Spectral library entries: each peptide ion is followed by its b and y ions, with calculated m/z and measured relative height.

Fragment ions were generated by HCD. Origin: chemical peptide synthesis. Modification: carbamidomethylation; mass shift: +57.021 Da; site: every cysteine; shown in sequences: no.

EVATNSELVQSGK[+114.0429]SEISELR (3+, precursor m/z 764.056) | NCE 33
'175.1190': 20 y1
'229.1183': 43 b2
'288.2030': 33 y2
'300.1554': 11 b3
'417.2456': 6 y3
'504.2776': 55 y4
'538.2908': 4 y8^2+
'610.3175': 13 y10^2+
'617.3617': 45 y5
'674.3468': 15 y11^2+
'723.8810': 17 y12^2+
'729.3652': 5 b13^2+
'746.4043': 36 y6
'780.4230': 9 y13^2+
'833.4363': 99 y7
'844.4047': 4 b8
'844.9443': 5 y14^2+
'888.4603': 12 y15^2+
'943.4731': 5 b9
'945.4818': 8 y16^2+
'1031.5242': 11 y18^2+
'1058.5238': 4 b19^2+
'1075.5742': 17 y8
'1132.5957': 59 y9
'1219.6277': 100 y10
'1347.6863': 80 y11
'1446.7546': 34 y12
'1559.8387': 12 y13

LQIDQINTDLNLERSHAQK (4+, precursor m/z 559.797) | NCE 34
'147.1128': 54 y1
'242.1499': 100 b2
'275.1714': 14 y2
'346.2085': 23 y3
'355.2340': 19 b3
'428.2252': 8 y7^2+
'470.2609': 40 b4
'483.2674': 5 y4
'484.7672': 12 y8^2+
'541.7887': 31 y9^2+
'598.3195': 94 b5
'655.8442': 42 y11^2+
'706.3680': 62 y12^2+
'711.4036': 10 b6
'726.4006': 9 y6
'763.3895': 76 y13^2+
'819.9315': 13 y14^2+
'855.4431': 12 y7
'941.4743': 6 y16^2+
'968.5272': 6 y8
'1082.5702': 8 y9
'1195.6542': 4 y10

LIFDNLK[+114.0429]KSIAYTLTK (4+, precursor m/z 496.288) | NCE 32
'147.1128': 29 y1
'227.1754': 56 b2
'231.6497': 4 y4^2+
'248.1605': 78 y2
'313.1814': 7 y5^2+
'361.2445': 45 y3
'374.2438': 2 b3
'429.5871': 3 b10^3+
'460.6134': 2 y11^3+
'462.2922': 77 y4
'479.7715': 3 b7^2+
'489.2708': 4 b4
'512.8055': 12 y9^2+
'585.9929': 14 y14^3+
'587.3350': 2 b9^2+
'603.3137': 9 b5
'625.3555': 82 y5
'633.8745': 44 y10^2+
'643.8770': 11 b10^2+
'679.3956': 5 b11^2+
'690.4165': 19 y11^2+
'696.3926': 100 y6
'747.4379': 39 y12^2+
'804.9514': 72 y13^2+
'809.4767': 15 y7
'811.4510': 3 b13^2+
'878.4856': 37 y14^2+
'896.5088': 36 y8
'1024.6038': 17 y9
'1266.7416': 4 y10

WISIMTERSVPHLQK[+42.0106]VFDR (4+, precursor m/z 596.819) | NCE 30
'175.1190': 6 y1
'300.1707': 4 b2
'437.2143': 3 y3
'474.2691': 3 y7^2+
'536.2827': 3 y4
'591.3250': 10 y9^2+
'628.9965': 6 y15^3+
'666.6912': 9 y16^3+
'695.7018': 100 y17^3+
'706.3882': 6 y5
'733.3965': 28 y18^3+
'775.9110': 2 b13^2+
'834.4468': 8 y6
'877.4708': 4 y14^2+
'942.9911': 6 y15^2+
'947.5309': 5 y7
'1043.0491': 2 y17^2+

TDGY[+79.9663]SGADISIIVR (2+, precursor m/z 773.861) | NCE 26
'175.1190': 34 y1
'217.0819': 15 b2
'274.1034': 13 b3
'274.1874': 11 y2
'387.2714': 51 y3
'517.1330': 48 b4
'587.3875': 52 y5
'604.1650': 13 b5
'665.8238': 49 y12^2+
'700.4716': 17 y6
'815.4985': 51 y7
'847.2505': 13 b8
'886.5356': 15 y8
'943.5571': 91 y9
'960.3347': 12 b9
'1030.5891': 100 y10
'1330.6403': 19 y12

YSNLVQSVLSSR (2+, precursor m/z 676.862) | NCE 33
'175.1190': 5 y1
'251.1026': 10 b2
'262.1510': 5 y2
'349.1830': 17 y3
'365.1456': 39 b3
'462.2671': 19 y4
'478.2296': 20 b4
'561.3355': 10 y5
'577.2980': 6 b5
'648.3675': 41 y6
'776.4261': 100 y7
'875.4945': 70 y8
'988.5786': 14 y9
'1102.6215': 10 y10
'1189.6536': 5 y11

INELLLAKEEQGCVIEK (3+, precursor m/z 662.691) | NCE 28
'147.1128': 8 y1
'228.1343': 41 b2
'276.1554': 12 y2
'357.1768': 53 b3
'389.2395': 10 y3
'470.2609': 22 b4
'488.3079': 4 y4
'583.3450': 8 b5
'610.3030': 21 y10^2+
'645.8215': 44 y11^2+
'648.3385': 3 y5
'696.4291': 1 b6
'702.3636': 72 y12^2+
'705.3600': 18 y6
'749.8821': 4 b13^2+
'758.9056': 100 y13^2+
'815.4476': 53 y14^2+
'833.4186': 10 y7
'879.9689': 76 y15^2+
'920.4797': 1 b16^2+
'936.9904': 63 y16^2+
'962.4612': 10 y8
'1091.5038': 17 y9
'1153.6464': 1 b10
'1219.5988': 8 y10
'1290.6359': 9 y11
'1403.7198': 4 y12

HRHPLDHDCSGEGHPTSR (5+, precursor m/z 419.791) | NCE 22
'216.1167': 14 b3^2+
'230.6293': 100 y4^2+
'262.1510': 3 y2
'294.1673': 9 b2
'298.4878': 10 b7^3+
'299.1588': 2 y5^2+
'321.1852': 2 b5^2+
'327.6695': 15 y6^2+
'336.8301': 31 b8^3+
'363.1987': 19 y3
'378.6986': 11 b6^2+
'390.1737': 19 b9^3+
'392.1908': 3 y7^2+
'401.5000': 8 y11^3+
'419.1844': 7 b10^3+
'420.7016': 24 y8^2+
'431.2262': 25 b3
'447.2281': 22 b7^2+
'460.2514': 84 y4
'464.2176': 45 y9^2+
'481.2057': 13 b12^3+
'485.5286': 3 y13^3+
'500.2129': 27 b13^3+
'504.7415': 15 b8^2+
'523.2233': 7 y14^3+
'544.2329': 16 y10^2+
'545.8992': 32 b14^3+
'555.5742': 21 y15^3+
'584.7569': 2 b9^2+
'656.7836': 5 b11^2+
'721.3049': 3 b12^2+
'749.8157': 48 b13^2+
'756.3900': 9 b6

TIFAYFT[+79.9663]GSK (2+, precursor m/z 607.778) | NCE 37
'147.1128': 27 y1
'215.1390': 100 b2
'234.1448': 8 y2
'291.1663': 57 y3
'362.2074': 17 b3
'782.3121': 21 y6
'853.3492': 22 y7
'1000.4176': 26 y8